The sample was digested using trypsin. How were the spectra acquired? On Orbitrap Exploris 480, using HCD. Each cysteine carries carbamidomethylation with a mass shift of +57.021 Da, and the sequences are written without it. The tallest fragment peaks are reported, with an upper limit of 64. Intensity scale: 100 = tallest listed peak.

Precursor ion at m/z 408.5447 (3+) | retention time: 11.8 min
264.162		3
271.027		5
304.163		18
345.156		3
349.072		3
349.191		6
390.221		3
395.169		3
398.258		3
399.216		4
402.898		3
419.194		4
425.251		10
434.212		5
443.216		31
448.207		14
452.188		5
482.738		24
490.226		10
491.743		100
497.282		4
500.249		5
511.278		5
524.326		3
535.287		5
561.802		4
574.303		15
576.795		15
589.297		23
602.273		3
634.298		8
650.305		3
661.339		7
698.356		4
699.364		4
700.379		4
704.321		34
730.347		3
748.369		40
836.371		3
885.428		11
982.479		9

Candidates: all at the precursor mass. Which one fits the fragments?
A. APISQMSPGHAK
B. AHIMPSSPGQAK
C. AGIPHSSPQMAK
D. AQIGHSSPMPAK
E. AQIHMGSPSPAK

Answer: C
Matched ions (b and y): 2 for A, 1 for B, 9 for C, 1 for D and 1 for E.

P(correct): 99%
Fragment annotation:
349.191 y3
574.303 y5
661.339 y6
748.369 y7
885.428 y8
443.216 y8^2
982.479 y9
491.743 y9^2
576.795 y11^2
730.347 y7-18
434.212 y8-18^2
482.738 y9-18^2
634.298 int. PHSSPQ